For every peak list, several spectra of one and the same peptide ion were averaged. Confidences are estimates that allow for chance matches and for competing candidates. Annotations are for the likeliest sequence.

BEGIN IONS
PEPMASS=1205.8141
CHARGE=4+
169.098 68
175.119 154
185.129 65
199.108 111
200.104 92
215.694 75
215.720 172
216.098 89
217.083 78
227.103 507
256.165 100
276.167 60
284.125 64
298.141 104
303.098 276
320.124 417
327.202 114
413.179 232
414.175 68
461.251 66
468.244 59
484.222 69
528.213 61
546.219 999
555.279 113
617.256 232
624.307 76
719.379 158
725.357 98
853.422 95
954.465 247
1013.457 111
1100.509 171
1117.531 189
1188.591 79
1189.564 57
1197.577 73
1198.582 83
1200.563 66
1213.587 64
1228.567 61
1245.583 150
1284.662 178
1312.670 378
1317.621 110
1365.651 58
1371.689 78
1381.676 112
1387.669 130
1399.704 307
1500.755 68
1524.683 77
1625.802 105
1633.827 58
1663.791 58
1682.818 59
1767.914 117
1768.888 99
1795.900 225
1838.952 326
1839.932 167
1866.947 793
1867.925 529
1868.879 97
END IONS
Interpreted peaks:
175.119 y_1
216.098 int(TGG)
256.165 int(LAA)
276.167 y_2
461.251 y_4
624.307 y_5
725.357 y_6
853.422 y_7
954.465 y_8
1100.509 y_9-NH3
1117.531 y_9
1228.567 y_10-NH3
1245.583 y_10
1317.621 y_23-H2O²⁺
1387.669 y_12
1500.755 y_13
1663.791 y_14
Top hit: DDQNSPLYIGN(+0.98)GDRAETYTGGLKYDANNIYLAAQYTQTYNATR
Assignment confidence: 50%
Competing matches: DDQN(+0.98)SPLYIGNGDRAETYTGGLKYDANNIYLAAQYTQTYNATR, probability 15%; DDQNSPLYIGNGDRAETYTGGLKYDAN(+0.98)NIYLAAQYTQTYNATR, probability 10%; DDQNSPLYIGNGDRAETYTGGLKYDANN(+0.98)IYLAAQYTQTYNATR, probability 10%

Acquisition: Taxonomy: Escherichia coli. Peptide fragmentation: HCD.